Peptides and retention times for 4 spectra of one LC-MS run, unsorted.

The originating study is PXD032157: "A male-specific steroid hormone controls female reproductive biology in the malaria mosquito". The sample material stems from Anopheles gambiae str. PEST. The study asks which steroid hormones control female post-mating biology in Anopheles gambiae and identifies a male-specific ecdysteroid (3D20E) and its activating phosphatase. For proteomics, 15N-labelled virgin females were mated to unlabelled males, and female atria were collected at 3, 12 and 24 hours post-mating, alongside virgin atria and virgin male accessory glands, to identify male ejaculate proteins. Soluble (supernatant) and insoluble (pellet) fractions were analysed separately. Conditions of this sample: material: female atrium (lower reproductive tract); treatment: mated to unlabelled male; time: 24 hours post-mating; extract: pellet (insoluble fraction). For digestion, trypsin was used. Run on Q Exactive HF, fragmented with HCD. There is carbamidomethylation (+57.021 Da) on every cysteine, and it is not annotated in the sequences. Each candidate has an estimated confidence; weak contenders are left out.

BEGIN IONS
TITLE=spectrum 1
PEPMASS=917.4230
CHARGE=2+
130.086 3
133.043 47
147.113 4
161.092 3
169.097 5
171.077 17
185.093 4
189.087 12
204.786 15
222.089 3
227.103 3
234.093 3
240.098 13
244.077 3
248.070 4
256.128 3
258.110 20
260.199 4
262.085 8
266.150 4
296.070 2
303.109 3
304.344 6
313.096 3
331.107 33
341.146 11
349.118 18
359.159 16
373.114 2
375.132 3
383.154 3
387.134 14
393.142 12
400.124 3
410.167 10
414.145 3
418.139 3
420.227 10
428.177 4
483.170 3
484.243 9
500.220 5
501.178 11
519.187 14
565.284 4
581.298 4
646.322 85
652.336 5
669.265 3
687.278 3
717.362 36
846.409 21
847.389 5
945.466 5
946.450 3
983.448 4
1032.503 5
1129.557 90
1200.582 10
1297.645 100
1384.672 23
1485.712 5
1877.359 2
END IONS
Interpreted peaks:
y1 +K	147.11
y2 +I	260.20
y3 +C	420.23
y5 +PE	646.32
y6 +A	717.36
y7 +E	846.41
y8 +V	945.47
y9 +S	1032.50
y10 +P	1129.56
y10²⁺	565.28
y11 +A	1200.58
y12 +P	1297.65
y13 +S	1384.67
y14 +T	1485.71
b2 +TS	189.09
b3 +C	349.12
y1-NH3	130.09
b2-H2O	171.08
b3-H2O	331.11
b5-H2O	519.19
b7-H2O	687.28
a2	161.09
int PA	169.10
int SP	185.09
int PE	227.10
int CT-CO	234.09
int CT-H2O	244.08
int SC	248.07
int SPA	256.13
int CT	262.09
int PAP	266.15
int PEC	387.13
int PSVEA	484.24
int PECI	500.22
Imm-C(cam)	133.04
Best match: TSCTSPAPSVEAPECIK, probability 99%
RT (min): 44.5

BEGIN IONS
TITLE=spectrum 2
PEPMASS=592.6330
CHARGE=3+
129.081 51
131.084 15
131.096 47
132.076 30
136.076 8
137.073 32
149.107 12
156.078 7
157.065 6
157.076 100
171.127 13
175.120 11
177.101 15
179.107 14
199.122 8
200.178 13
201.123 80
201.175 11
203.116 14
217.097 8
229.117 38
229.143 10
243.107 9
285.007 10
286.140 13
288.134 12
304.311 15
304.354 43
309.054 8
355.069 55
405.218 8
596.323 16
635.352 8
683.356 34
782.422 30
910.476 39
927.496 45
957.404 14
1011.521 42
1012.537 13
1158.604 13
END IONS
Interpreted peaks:
y1 +R	175.12
y5	596.32
y6 +S	683.36
y7 +V	782.42
y9 +GA	910.48
y10 +T	1011.52
y11 +F	1158.60
b2 +VE	229.12
b3 +G	286.14
a2	201.12
Best match: VEGFGGAFTGAVSHNLGR, probability 99%
RT (min): 61.3

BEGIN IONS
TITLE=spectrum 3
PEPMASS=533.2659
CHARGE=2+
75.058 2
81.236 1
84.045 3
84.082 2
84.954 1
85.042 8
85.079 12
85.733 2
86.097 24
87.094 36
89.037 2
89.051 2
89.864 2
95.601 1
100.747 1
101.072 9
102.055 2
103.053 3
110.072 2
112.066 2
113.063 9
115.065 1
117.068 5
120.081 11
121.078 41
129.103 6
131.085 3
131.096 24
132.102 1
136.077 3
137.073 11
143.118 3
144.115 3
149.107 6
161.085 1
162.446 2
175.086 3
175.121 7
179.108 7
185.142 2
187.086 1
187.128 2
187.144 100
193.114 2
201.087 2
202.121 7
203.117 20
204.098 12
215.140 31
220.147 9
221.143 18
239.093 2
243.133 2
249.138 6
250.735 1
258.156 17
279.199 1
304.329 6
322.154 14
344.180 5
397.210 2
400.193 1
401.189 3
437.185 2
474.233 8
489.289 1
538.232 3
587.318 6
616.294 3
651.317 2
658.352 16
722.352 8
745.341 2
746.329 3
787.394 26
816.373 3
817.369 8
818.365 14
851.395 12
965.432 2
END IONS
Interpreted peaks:
y1 +R	175.12
y2 +M[Oxidation]	322.15
y3 +D	437.19
y4 +T	538.23
y5 +L	651.32
y6 +A	722.35
y7 +E	851.40
b2 +TL	215.14
b3 +E	344.18
y2-CH4SO	258.16
y5-CH4SO	587.32
y6-CH4SO	658.35
y7-CH4SO	787.39
y8-NH3²⁺	474.23
b4-H2O	397.21
a2	187.14
Imm-E-H2O	84.05
Imm-L/I	86.10
Imm-E	102.06
Best match: TLEALTDM[Oxidation]R, probability 99%
RT (min): 42.1

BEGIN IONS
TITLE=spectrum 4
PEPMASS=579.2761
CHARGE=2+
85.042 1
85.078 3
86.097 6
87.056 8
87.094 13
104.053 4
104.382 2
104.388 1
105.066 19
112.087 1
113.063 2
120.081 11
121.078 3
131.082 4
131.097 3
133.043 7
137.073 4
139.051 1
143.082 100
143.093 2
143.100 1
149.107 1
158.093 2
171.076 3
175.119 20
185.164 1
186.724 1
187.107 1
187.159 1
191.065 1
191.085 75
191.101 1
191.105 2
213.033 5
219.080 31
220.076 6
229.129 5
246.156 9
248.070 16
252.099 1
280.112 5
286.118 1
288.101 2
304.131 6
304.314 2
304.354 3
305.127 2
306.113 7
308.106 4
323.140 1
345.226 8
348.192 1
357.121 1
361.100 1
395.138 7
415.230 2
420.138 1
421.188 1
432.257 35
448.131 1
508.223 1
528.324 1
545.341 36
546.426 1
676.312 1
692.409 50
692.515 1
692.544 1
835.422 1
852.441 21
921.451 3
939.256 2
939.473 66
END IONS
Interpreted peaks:
y1 +R	175.12
y2 +A	246.16
y3 +V	345.23
y4 +S	432.26
y5 +L	545.34
y6 +F	692.41
y7 +C	852.44
y8 +S	939.47
b2 +SM	219.08
b3 +S	306.11
y1-NH3	158.09
y2-NH3	229.13
y4-NH3	415.23
b3-H2O	288.10
b4-H2O	448.13
a2	191.09
int SV	187.11
int SC-CO	220.08
int SC	248.07
int CF-CO	280.11
int CF	308.11
int FLS	348.19
int SCF	395.14
int CFL	421.19
int SCFL	508.22
Imm-L/I	86.10
Imm-M	104.05
Imm-R-NH3	112.09
Imm-F	120.08
Imm-C(cam)	133.04
Best match: SMSCFLSVAR, probability 99%
RT (min): 59.0